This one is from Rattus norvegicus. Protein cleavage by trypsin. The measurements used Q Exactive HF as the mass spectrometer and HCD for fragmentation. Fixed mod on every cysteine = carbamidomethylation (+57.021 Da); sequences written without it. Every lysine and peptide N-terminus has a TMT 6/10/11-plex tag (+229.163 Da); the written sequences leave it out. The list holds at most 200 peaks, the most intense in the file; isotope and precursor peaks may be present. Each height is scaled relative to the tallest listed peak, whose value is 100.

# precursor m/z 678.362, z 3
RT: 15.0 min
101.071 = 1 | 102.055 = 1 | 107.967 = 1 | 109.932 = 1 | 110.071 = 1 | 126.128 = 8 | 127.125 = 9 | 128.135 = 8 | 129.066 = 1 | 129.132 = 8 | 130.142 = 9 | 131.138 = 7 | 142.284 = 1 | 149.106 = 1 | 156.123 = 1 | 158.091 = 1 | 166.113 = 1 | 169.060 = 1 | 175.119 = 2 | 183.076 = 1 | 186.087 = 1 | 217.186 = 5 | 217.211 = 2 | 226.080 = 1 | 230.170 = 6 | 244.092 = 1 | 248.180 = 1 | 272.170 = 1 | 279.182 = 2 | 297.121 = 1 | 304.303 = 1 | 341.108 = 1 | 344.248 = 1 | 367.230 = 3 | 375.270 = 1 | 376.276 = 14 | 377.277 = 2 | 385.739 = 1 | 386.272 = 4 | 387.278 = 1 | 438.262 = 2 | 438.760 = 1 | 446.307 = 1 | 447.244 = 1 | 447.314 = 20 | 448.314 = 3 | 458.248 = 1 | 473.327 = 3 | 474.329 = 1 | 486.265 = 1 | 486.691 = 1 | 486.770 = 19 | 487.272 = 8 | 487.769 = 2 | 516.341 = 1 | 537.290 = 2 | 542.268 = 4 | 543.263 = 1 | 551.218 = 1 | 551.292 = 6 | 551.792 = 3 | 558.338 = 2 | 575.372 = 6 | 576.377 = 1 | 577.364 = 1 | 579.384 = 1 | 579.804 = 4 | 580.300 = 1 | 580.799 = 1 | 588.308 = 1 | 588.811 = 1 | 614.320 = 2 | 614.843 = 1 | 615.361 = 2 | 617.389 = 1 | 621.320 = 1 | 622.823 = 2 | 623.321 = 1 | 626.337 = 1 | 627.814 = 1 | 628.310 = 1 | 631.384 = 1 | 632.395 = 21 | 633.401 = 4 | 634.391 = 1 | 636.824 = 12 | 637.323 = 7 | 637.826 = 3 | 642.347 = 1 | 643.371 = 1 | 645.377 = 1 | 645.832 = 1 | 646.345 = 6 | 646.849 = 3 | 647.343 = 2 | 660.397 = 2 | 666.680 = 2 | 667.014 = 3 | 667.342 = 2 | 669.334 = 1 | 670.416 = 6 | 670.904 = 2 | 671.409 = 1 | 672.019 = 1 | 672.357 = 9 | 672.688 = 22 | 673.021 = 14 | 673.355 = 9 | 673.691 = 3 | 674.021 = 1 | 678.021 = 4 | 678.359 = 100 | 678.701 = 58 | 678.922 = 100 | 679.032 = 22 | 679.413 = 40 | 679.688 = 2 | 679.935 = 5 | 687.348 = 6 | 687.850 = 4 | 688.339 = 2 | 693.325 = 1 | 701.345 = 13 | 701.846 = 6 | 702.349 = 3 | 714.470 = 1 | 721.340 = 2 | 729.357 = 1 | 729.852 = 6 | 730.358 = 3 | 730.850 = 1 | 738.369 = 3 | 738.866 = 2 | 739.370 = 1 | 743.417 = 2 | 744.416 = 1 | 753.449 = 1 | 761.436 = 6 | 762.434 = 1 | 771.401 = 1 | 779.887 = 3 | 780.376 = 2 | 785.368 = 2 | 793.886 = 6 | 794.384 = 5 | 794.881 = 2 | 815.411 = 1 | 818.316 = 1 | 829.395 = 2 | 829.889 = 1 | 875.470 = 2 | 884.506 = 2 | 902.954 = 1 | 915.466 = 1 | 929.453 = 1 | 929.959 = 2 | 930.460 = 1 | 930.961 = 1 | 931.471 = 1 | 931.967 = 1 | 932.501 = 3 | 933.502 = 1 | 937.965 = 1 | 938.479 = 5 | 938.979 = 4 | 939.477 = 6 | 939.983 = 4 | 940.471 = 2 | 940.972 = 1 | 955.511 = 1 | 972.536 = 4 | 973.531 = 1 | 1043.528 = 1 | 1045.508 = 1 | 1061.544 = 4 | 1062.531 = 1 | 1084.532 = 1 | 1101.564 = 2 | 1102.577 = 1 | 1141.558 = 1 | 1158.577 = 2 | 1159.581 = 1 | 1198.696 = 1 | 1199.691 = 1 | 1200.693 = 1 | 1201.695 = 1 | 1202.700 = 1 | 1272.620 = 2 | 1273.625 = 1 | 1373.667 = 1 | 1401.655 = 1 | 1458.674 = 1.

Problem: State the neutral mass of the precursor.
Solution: The neutral mass is 2032.064 Da, from (m/z − 1.00728) × 3.

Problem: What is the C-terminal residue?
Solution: K = lysine.

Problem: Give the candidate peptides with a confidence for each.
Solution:
1. RPLSSSDEGNEGQAK - almost certain

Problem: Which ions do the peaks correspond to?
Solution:
* 101.071 = immonium Q
* 102.055 = immonium E
* 126.128 = tag reporter
* 127.125 = tag reporter
* 128.135 = tag reporter
* 129.132 = tag reporter
* 130.142 = tag reporter
* 131.138 = tag reporter
* 158.091 = internal-GQ-CO
* 186.087 = internal-GQ
* 226.080 = internal-NE-H2O
* 230.170 = tag ion
* 244.092 = internal-NE
* 376.276 = y(1)
* 377.277 = y(1) 13C
* 385.739 = b(5) 2+
* 386.272 = b(1)
* 387.278 = b(1) 13C
* 447.314 = y(2)
* 448.314 = y(2) 13C
* 458.248 = y(7)-NH3 2+
* 486.770 = b(7) 2+
* 487.272 = b(7) 2+ 13C
* 487.769 = b(7) 2+ 13C2
* 551.292 = b(8) 2+
* 551.792 = b(8) 2+ 13C
* 558.338 = y(3)-NH3
* 575.372 = y(3)
* 576.377 = y(3) 13C
* 579.384 = b(3)-NH3
* 579.804 = b(9) 2+
* 615.361 = y(4)-NH3
* 627.814 = b(10)-H2O 2+
* 628.310 = b(10)-NH3 2+
* 632.395 = y(4)
* 633.401 = y(4) 13C
* 636.824 = b(10) 2+
* 637.323 = b(10) 2+ 13C
* 637.826 = b(10) 2+ 13C2
* 672.357 = precursor-H2O 3+
* 672.688 = precursor-NH3 3+
* 673.021 = precursor-NH3 3+ 13C
* 673.355 = precursor-NH3 3+ 13C2
* 673.691 = precursor-NH3 3+ 13C3
* 678.359 = precursor 3+
* 701.345 = b(11) 2+
* 701.846 = b(11) 2+ 13C
* 702.349 = b(11) 2+ 13C2
* 721.340 = b(12)-NH3 2+
* 729.852 = b(12) 2+
* 730.358 = b(12) 2+ 13C
* 743.417 = y(5)-H2O
* 744.416 = y(5)-H2O 13C
* 753.449 = b(5)-NH3
* 761.436 = y(5)
* 762.434 = y(5) 13C
* 785.368 = b(13)-NH3 2+
* 793.886 = b(13) 2+
* 794.384 = b(13) 2+ 13C
* 794.881 = b(13) 2+ 13C2
* 815.411 = y(14)-H2O 2+
* 829.395 = b(14) 2+
* 875.470 = y(6)
* 915.466 = y(7)-NH3
* 932.501 = y(7)
* 933.502 = y(7) 13C
* 955.511 = b(7)-NH3
* 972.536 = b(7)
* 973.531 = b(7) 13C
* 1043.528 = y(8)-H2O
* 1061.544 = y(8)
* 1084.532 = b(8)-NH3
* 1101.564 = b(8)
* 1141.558 = b(9)-NH3
* 1158.577 = b(9)
* 1159.581 = b(9) 13C
* 1272.620 = b(10)
* 1273.625 = b(10) 13C

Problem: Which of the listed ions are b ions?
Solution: b1, b5, b7, b8, b9, b10, b11, b12, b13 and b14.

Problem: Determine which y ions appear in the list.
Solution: y1, y2, y3, y4, y5, y6, y7 and y8.

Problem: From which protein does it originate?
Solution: Phosphatase and actin regulator 4 (Phactr4, A0A8I6AQY6), residues 196 to 210 (shared; other genes: 1).